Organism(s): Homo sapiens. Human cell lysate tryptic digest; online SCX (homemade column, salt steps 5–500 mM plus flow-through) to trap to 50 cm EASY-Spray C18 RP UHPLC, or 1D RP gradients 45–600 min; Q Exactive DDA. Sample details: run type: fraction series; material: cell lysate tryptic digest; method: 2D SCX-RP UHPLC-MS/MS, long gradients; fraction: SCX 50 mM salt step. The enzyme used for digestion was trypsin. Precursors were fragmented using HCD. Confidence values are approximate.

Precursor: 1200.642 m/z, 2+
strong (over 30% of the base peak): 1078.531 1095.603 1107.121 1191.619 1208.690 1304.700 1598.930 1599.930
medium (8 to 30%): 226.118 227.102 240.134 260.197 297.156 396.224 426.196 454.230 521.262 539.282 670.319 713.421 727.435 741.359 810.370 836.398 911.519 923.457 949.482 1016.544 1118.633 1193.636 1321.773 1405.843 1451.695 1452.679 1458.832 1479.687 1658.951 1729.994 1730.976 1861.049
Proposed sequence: ADPAALMASLHLLPSPTPNLEIK via the M+1 peak (confidence 0.90)
Modified residues: none
Theoretical neutral mass: 2398.2930 Da
Cleavages seen: 12 of 22
Protein match: Retinal dehydrogenase 2 (ALDH1A2, O94788)
Location: 14-36
Precursor neutral mass: 2399.269 Da (M+1 peak)
Residues the ladder does not order: A1-D2, P3-A5, S9-L10, P14-S15, P16-T17, P18-E21, I22-K23
Annotation: 240.13: int. PAA; 260.20: y2; 426.20: b5; 454.23: int. PNLE; 539.28: b6; 670.32: b7; 713.42: y6; 741.36: b8; 911.52: y8; 923.46: b10-18; 1078.53: b11; 1095.60: y10; 1107.12: y21^2; 1191.62: b12; 1208.69: y11; 1304.70: b13; 1321.77: y12; 1458.83: y13; 1658.95: y15; 1729.99: y16